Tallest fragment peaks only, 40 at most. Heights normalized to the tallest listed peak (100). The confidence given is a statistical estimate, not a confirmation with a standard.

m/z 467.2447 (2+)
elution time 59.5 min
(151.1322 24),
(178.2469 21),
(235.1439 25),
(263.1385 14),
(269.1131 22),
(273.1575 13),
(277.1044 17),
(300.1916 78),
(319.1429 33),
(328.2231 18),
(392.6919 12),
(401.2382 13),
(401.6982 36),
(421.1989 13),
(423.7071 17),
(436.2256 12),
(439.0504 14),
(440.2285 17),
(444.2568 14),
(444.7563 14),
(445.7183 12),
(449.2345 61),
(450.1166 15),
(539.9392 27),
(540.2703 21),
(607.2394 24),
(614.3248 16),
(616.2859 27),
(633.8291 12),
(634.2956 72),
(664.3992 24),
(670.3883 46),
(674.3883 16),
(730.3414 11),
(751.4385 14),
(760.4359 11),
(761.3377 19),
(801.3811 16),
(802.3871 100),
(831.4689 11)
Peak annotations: 300.1916 is y_3 +PAL | 401.2382 is y_4 +T | 634.2956 is b_5 | 802.3871 is b_7 +PA | 401.6982 is b_7(2+) | 616.2859 is b_5-H2O | 392.6919 is b_7-H2O(2+)
Candidate: FHFTTPAL [90%]
Mods: none; Molecular formula: C46H64N10O11; Theoretical neutral mass: 932.4756 Da; Precursor mass error: -0.8 ppm; Intensity explained: 34%; Cleavages seen: 3 of 7; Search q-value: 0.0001; Protein's organism: Homo sapiens; Precursor neutral mass: 932.475 Da; Order not shown by the fragments: F1-T4, P6-A7

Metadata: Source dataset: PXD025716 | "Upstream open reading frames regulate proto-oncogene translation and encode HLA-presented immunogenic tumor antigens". The analysed material came from Homo sapiens. The sample: material: CD34-enriched hematopoietic progenitor cells from mobilized blood; clinical group: benign (no hematological malignancy); extract: HLA class I peptides (W6/32 immunoaffinity); method: nano-LC-MS/MS, Orbitrap Fusion Lumos, CID, positive. The peptides were analyzed without enzymatic digestion. Ions fragmented via CID.